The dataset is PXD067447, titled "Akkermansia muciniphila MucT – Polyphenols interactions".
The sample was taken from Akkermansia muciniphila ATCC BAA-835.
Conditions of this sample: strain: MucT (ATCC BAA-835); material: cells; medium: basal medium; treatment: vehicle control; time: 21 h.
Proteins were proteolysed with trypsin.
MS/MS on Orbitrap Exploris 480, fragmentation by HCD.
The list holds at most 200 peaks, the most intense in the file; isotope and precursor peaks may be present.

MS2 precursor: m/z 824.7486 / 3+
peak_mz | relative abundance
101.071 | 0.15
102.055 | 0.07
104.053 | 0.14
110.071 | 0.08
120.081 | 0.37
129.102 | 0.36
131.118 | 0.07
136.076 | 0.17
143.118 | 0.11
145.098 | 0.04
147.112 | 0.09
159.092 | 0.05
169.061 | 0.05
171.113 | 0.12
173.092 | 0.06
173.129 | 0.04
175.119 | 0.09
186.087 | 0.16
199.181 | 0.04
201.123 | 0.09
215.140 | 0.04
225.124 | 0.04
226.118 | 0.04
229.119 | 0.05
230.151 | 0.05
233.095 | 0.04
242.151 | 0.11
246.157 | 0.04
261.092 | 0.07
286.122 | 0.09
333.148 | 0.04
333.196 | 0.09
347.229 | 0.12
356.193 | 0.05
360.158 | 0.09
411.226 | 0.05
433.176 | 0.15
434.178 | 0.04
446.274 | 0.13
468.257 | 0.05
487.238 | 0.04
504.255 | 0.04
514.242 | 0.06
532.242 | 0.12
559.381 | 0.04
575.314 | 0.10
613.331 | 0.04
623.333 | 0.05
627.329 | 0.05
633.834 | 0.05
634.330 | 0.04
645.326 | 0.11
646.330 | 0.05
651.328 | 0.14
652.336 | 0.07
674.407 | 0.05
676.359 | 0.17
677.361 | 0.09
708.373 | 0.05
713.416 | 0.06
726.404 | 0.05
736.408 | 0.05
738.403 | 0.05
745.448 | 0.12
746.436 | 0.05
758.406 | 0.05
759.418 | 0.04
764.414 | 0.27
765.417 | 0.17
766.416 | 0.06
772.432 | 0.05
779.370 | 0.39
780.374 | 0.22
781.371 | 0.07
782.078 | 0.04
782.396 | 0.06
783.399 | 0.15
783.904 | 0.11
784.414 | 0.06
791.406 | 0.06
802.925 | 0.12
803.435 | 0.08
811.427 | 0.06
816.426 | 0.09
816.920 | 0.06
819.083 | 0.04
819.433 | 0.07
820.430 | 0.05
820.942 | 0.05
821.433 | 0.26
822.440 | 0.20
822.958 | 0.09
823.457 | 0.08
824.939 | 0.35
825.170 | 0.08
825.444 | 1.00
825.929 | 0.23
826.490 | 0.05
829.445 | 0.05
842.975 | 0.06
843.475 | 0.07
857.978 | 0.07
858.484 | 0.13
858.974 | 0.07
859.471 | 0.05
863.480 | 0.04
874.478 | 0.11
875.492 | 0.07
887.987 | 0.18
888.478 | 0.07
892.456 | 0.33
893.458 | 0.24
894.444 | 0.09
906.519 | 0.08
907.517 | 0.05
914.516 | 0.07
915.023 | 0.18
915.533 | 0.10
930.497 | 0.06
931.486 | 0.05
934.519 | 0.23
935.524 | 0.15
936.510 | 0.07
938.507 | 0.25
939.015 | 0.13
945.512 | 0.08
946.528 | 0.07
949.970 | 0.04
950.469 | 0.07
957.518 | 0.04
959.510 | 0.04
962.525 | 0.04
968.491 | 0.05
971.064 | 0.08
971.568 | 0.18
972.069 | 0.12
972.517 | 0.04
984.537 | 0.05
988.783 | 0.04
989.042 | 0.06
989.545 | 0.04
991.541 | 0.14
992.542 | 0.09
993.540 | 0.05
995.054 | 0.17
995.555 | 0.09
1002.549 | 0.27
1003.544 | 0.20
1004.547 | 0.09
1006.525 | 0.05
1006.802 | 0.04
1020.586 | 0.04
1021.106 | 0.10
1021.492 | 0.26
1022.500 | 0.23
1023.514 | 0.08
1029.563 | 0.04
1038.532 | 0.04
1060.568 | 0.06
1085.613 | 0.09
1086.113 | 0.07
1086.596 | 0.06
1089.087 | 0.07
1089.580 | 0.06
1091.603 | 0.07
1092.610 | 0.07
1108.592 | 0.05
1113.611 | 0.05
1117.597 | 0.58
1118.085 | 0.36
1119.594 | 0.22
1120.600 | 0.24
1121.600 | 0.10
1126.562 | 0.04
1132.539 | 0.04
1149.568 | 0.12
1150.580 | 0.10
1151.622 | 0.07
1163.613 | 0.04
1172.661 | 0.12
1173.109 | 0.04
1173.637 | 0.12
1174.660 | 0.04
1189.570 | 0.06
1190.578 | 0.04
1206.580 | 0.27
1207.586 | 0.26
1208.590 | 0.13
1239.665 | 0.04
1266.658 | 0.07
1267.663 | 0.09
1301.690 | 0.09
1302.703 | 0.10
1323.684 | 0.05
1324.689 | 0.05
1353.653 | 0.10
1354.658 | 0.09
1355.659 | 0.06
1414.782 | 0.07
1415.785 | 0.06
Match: MRYTVIGLGQFGQELCTELSAR, probability 99%
Modified residues: none | Precursor error: -2.5 ppm | Bonds covered: 16 of 21 | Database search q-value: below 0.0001 | Source protein: TrkA-N domain protein (Amuc_0807, B2UQA5) | Protein positions: 1-22 | Taxon: Akkermansia muciniphila | Neutral mass: 2471.224 Da
Marked peaks: Imm-Q at 101.071, Imm-E at 102.055, Imm-M at 104.053, Imm-F at 120.081, Imm-Y at 136.076, y1 at 175.119, y2 at 246.157, internal GLGQ at 356.193, b7^2+ at 411.226, y4 at 446.274, y5 at 575.314, a5 at 623.333, b11^2+ at 633.834, b11^2+ iso1 at 634.330, b5 at 651.328, b5 iso1 at 652.336, y6 at 676.359, y6 iso1 at 677.361, b6 at 764.414, b6 iso1 at 765.417, b6 iso2 at 766.416, y7 at 779.370, y7 iso1 at 780.374, y7 iso2 at 781.371, prec-NH3^3+ at 819.083, b7 at 821.433, b7 iso1 at 822.440, y8 at 892.456, y8 iso1 at 893.458, a8 at 906.519, a8 iso1 at 907.517, b8 at 934.519, b8 iso1 at 935.524, b9 at 991.541, b9 iso1 at 992.542, b9 iso2 at 993.540, y9 at 1021.492, y9 iso1 at 1022.500, a10 at 1091.603, a10 iso1 at 1092.610, b10 at 1119.594, b10 iso1 at 1120.600, b10 iso2 at 1121.600, y10-NH3 at 1132.539, y10 at 1149.568, y10 iso1 at 1150.580, y11 at 1206.580, y11 iso1 at 1207.586, y11 iso2 at 1208.590, b11 at 1266.658, b11 iso1 at 1267.663, b12 at 1323.684, b12 iso1 at 1324.689, y12 at 1353.653, y12 iso1 at 1354.658, y12 iso2 at 1355.659
Probably co-isolated: ATMEVILATKIEGLGAEADLVTVK/3 at m/z 824.79, with y1 at 147.112, b2 at 173.092, y3 at 347.229, b4 at 433.176, b5 at 532.242, y5 at 559.381, b6 at 645.326, y6 at 674.407, y7 at 745.448, b7 at 758.406, b8 at 829.445, b9 at 930.497, y10 at 1002.549, y13 at 1301.690, y14 at 1414.782